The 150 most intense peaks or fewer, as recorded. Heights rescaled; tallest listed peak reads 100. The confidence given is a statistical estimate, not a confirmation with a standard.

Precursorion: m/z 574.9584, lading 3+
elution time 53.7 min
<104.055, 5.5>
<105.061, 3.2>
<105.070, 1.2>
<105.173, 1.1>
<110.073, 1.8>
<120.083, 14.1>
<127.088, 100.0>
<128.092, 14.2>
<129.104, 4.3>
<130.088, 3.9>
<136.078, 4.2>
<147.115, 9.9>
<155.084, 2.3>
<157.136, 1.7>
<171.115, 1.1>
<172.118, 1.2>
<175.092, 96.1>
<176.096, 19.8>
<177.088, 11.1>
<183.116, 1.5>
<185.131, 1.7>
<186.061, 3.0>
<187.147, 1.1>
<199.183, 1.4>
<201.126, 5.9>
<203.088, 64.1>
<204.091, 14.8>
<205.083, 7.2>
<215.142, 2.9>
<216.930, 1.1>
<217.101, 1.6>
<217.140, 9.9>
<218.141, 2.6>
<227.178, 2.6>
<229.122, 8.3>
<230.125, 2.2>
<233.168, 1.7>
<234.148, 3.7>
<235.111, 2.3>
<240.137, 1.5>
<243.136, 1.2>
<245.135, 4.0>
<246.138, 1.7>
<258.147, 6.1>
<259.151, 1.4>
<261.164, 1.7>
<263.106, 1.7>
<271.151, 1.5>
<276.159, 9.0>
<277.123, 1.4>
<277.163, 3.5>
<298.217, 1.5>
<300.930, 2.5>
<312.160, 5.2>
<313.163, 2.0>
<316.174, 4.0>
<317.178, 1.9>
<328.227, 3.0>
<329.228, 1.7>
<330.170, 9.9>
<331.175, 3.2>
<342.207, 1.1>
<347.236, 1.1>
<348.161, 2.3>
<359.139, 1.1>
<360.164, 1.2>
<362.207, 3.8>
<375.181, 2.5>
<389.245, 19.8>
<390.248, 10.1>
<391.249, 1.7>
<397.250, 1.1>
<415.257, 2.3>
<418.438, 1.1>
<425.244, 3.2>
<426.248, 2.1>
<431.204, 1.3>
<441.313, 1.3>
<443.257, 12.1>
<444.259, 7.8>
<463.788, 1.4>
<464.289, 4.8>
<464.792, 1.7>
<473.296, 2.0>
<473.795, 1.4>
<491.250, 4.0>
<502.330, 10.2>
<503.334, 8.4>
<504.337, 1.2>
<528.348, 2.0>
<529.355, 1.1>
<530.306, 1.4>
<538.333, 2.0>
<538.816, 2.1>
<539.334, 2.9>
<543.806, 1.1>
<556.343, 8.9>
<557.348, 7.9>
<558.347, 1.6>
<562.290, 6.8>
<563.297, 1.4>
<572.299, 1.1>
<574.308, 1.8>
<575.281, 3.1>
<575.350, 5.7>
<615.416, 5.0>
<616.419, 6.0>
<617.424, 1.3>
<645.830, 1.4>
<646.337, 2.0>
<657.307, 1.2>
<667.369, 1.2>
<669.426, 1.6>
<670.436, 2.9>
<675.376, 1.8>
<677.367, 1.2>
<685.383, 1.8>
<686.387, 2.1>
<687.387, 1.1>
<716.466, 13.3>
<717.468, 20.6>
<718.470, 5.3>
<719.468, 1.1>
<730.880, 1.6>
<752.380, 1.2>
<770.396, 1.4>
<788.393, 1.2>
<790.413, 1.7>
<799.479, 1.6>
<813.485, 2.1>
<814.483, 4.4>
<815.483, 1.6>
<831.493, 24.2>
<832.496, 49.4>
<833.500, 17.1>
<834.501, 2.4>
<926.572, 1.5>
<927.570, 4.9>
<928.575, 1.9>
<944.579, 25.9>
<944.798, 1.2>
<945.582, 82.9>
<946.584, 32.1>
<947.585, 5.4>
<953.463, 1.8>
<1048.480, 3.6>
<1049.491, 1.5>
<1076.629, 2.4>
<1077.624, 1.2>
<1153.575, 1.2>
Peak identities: y1 +K 147.12, y2 +S 234.15, y4 +GA 362.21, y5 +E 491.25, y6 +A 562.29, y7 +L 675.38, y8 +D 790.41, y9 +Y 953.46, y11 +SI 1153.58, y12++ +H 645.83, y14++ +GI 730.88, y15++ +D 788.39, b2 +FD 263.11, b6 657.31, b7 +I 770.40, b9 +YD 1048.48, y1-H2O 129.10, y1-NH3 130.09, b7-H2O 752.38, a2 235.11, immonium H 110.07, immonium F 120.08, immonium Y 136.08, y6 isotope 563.30, y12++ isotope 646.34, b9 isotope 1049.49
Putative peptide: FDGIHSIYDLAEGASK 0.90
Modified residues: none | Formula: C77H115N19O26 | Precursor error: +15.8 ppm | Protein's organism: Carnobacterium divergens | Neutral mass: 1721.853 Da | Order not shown by the fragments: G3-I4, G13-A14
Apparently also in the isolation window: AMLDTLIIEK, charge 2, m/z 573.83; its peaks: b2 203.09, y2 276.16, b3 316.17, y3 389.25, y4 502.33, y5 615.42, y6 716.47, y7 831.49, y8 944.58

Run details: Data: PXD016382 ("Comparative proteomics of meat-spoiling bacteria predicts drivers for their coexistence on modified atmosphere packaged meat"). Sample conditions: material: bacterial cells; medium: meat simulation medium; time: exponential growth phase. The peptides result from digestion with trypsin. Fragmentation by HCD; spectra measured on Q Exactive HF-X.